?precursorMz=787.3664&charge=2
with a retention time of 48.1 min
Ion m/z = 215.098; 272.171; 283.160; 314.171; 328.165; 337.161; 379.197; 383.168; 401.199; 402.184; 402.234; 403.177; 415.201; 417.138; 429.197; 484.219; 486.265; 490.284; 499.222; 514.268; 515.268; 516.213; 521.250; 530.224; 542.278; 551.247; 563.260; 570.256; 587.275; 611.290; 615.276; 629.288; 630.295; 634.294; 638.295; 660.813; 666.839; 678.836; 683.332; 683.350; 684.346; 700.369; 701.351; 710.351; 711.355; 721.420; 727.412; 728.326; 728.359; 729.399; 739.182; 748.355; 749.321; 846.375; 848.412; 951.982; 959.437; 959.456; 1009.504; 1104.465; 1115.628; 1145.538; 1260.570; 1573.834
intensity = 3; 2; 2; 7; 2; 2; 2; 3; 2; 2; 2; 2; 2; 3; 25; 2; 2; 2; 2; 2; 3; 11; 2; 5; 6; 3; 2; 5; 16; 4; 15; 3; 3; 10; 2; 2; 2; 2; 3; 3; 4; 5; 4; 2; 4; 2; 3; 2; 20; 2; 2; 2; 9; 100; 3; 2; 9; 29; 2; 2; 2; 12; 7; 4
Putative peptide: DVVDWLPDAC[+57.0215]LDR, probability 0.99
Mods: carbamidomethylation on C10
Bonds covered: 7 of 12
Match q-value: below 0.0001
Residues the ladder does not order: D1-V3, C10-R13
Fragment matches:
563.260 → y4
634.294 → y5
749.321 → y6
846.375 → y7
959.456 → y8
1145.538 → y9
1260.570 → y10
314.171 → b3
429.197 → b4
615.276 → b5
728.359 → b6
710.351 → b6-H2O
401.199 → a4
700.369 → a6
514.268 → int. VDWL

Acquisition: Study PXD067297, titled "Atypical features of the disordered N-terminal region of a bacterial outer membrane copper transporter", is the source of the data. The sample comes from Caulobacter vibrioides NA1000. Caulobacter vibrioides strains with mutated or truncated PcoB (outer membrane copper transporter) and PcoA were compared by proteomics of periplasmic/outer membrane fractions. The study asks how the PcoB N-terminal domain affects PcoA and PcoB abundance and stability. Experimental condition: strain: NA1000; medium: PYE. Peptides were generated by digestion with trypsin. Acquisition was done on timsTOF Pro.